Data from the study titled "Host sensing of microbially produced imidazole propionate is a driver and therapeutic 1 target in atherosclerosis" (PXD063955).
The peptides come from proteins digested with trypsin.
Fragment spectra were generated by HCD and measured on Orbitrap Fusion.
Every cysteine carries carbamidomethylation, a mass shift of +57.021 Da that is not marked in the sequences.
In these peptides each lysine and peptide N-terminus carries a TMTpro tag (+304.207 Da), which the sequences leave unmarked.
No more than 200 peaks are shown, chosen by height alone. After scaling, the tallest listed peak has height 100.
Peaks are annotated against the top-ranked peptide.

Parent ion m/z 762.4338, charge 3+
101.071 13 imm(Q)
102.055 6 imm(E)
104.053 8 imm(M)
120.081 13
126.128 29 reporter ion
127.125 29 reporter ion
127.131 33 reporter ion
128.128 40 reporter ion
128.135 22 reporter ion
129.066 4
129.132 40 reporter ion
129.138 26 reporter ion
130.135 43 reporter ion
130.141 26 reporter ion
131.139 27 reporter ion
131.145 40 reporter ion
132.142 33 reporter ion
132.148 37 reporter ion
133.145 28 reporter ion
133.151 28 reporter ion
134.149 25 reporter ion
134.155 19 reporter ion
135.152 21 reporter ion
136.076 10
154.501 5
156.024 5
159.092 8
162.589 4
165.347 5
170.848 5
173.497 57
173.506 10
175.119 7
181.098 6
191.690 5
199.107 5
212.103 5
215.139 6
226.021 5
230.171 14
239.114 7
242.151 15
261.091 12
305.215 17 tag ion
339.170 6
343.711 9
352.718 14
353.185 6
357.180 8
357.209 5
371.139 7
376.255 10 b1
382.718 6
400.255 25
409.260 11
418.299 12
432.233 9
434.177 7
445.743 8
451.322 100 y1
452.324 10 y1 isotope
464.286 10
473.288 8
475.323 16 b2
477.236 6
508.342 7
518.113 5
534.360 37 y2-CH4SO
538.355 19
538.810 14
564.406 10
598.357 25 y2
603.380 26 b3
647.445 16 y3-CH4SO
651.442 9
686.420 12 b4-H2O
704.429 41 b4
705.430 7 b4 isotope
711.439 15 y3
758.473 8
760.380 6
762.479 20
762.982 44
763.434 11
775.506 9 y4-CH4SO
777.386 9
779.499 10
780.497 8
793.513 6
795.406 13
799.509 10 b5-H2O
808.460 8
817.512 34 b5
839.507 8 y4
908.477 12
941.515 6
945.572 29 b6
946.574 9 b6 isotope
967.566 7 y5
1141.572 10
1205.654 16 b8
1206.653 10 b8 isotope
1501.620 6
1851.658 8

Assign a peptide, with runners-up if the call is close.
* AVQTLQMELQQIM(ox)K 0.99